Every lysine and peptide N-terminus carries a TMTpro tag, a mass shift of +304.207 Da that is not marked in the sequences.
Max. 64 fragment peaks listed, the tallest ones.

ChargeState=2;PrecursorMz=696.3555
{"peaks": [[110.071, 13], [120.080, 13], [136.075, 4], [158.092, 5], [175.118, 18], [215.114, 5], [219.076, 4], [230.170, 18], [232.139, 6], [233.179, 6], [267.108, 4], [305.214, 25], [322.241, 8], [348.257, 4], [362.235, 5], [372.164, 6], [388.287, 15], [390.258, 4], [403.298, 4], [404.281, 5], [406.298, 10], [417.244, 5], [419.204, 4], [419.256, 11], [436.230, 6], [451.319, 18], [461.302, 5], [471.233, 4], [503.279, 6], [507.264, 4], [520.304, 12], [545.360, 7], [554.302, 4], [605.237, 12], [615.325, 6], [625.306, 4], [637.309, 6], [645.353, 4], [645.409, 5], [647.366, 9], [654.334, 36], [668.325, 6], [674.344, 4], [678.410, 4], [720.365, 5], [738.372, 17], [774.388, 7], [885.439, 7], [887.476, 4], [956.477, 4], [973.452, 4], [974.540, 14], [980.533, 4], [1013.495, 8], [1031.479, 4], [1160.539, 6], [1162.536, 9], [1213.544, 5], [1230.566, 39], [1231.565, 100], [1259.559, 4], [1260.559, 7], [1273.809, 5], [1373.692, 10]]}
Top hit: GGTW(diox)FAGFGR (confidence 90%)
Molecular formula: C58[13C]7H91N15[15N]2O17
Share of listed intensity explained: 32%
Bonds covered: 9 of 9
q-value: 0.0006
From protein: NADH dehydrogenase [ubiquinone] flavoprotein 1, mitochondrial (Ndufv1, Q91YT0)
Precursor neutral mass: 1390.696 Da
Residues whose order the peaks leave open: none
Peak labels:
175.12  y1
232.14  y2
436.23  y4
507.26  y5
654.33  y6
973.45  y8
362.24  b1
419.26  b2
520.30  b3
738.37  b4
885.44  b5
956.48  b6
1013.50  b7
158.09  y1-NH3
215.11  y2-NH3
419.20  y4-NH3
637.31  y6-NH3
720.37  b4-H2O
120.08  imm F
305.21  cleaved tag

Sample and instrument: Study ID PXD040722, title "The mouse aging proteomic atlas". The sample analysed here came from Mus musculus. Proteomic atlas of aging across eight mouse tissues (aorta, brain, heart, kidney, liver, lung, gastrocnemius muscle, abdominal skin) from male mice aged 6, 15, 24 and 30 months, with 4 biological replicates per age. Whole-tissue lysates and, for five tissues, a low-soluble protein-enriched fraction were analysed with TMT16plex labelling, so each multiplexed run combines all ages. Sample details: strain: C57BL/6J; genotype: wild type; mixed in run: ages 6, 15, 24 and 30 months. Proteolysis: trypsin. MS instrument: Orbitrap Fusion Lumos.